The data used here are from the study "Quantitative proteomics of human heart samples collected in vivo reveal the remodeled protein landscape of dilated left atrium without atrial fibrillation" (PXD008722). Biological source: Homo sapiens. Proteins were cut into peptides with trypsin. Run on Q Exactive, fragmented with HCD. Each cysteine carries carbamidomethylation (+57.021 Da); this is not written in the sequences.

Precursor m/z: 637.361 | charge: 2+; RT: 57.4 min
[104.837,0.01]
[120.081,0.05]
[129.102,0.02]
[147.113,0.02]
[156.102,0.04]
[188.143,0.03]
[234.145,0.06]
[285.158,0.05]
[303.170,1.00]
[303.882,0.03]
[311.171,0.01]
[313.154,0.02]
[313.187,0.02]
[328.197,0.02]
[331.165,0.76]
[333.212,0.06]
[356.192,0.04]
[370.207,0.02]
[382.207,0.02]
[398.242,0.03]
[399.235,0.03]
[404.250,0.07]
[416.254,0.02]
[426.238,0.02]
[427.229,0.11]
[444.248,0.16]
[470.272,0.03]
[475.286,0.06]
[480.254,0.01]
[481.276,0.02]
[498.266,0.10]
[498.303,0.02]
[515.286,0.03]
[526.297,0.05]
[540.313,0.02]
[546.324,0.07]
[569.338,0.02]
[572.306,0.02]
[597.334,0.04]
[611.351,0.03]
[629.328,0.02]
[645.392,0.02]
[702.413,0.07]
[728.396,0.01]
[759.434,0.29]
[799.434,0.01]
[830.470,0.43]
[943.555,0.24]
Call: no reliable match